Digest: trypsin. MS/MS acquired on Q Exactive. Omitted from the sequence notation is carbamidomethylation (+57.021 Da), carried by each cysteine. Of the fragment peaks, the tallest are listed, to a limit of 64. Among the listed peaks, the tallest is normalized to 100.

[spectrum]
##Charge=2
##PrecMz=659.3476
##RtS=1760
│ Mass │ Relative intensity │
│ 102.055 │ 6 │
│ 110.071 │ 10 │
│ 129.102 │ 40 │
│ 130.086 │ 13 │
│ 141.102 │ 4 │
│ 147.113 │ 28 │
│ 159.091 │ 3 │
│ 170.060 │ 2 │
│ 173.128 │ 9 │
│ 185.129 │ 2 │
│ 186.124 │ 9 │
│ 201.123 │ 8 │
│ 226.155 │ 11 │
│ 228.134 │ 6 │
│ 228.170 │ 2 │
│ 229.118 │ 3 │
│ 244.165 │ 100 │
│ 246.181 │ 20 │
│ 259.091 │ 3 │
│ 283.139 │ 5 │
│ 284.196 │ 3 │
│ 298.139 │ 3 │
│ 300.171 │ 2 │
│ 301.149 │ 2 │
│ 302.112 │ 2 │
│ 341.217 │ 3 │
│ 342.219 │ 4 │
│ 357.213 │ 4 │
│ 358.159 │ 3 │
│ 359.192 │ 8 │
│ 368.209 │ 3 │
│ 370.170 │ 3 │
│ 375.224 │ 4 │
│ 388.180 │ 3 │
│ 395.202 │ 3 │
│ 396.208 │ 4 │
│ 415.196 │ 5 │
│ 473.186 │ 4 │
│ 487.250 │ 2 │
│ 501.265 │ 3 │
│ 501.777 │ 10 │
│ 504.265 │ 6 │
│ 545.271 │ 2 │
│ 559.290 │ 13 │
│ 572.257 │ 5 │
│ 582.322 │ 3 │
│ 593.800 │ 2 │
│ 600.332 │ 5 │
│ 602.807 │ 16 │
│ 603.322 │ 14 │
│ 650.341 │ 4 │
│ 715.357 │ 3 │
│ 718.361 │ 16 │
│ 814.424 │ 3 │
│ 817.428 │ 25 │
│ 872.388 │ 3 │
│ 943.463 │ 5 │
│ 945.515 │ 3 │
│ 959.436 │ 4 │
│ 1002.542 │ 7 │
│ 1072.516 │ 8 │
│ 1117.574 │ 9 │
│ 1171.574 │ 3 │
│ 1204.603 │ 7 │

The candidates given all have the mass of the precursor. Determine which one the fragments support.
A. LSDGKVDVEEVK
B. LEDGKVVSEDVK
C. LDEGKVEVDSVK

Option A. The b and y ions that match come to 21 for A, 7 for B and 8 for C.

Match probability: 99%
Fragment matches: y1 = 147.11, y2 = 246.18, y3 = 375.22, y4 = 504.27, y6 = 718.36, y7 = 817.43, y8 = 945.52, y9 = 1002.54, y9++ = 501.78, y10 = 1117.57, y10++ = 559.29, y11 = 1204.60, y11++ = 602.81, b2 = 201.12, b5 = 501.27, b6 = 600.33, b7 = 715.36, b8 = 814.42, b9 = 943.46, b10 = 1072.52, b11 = 1171.57, y1-H2O = 129.10, y1-NH3 = 130.09, y2-H2O = 228.17, y3-H2O = 357.21, y11-H2O++ = 593.80, b3-H2O = 298.14, b6-H2O = 582.32, a2 = 173.13, prec-H2O++ = 650.34, GK internal = 186.12, VE internal = 229.12, EE internal = 259.09, DGK internal = 301.15, VEE internal = 358.16, SDGK internal = 388.18, DVEE internal = 473.19, imm E = 102.06